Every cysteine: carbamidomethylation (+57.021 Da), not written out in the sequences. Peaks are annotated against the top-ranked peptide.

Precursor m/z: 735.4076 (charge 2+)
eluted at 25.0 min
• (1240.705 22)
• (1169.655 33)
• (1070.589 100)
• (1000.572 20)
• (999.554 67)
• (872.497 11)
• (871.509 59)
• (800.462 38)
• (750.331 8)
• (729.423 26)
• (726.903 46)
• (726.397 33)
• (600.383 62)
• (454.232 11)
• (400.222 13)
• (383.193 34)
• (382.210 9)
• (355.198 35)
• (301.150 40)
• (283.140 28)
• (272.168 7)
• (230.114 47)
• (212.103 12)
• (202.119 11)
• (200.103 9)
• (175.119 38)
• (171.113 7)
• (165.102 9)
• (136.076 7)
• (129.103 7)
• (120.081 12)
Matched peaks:
mz,ion
175.119,y1
600.383,y5
729.423,y6
800.462,y7
871.509,y8
999.554,y9
1070.589,y10
1169.655,y11
1240.705,y12
230.114,b2
301.150,b3
400.222,b4
212.103,b2-H2O
283.140,b3-H2O
382.210,b4-H2O
383.193,b4-NH3
454.232,b5-NH3
202.119,a2
726.397,precursor-H2O²⁺
726.903,precursor-NH3²⁺
171.113,int AV
200.103,int AQ
Candidate peptides:
1. QTAVAQAAEPLSKR, 0.99
PTMs: none
Mass error: +0.6 ppm
Precursor neutral mass: 1468.801 Da

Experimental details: The sample derives from Paracoccus denitrificans PD1222. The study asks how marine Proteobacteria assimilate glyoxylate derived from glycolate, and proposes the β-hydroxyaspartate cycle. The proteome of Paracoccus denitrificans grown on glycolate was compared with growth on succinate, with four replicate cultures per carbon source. Conditions of this sample: strain: PD1222; material: cells; time: mid-exponential phase; extract: SDS lysate, tryptic peptides (SP3). Digestion was done with trypsin. Measured on Q Exactive.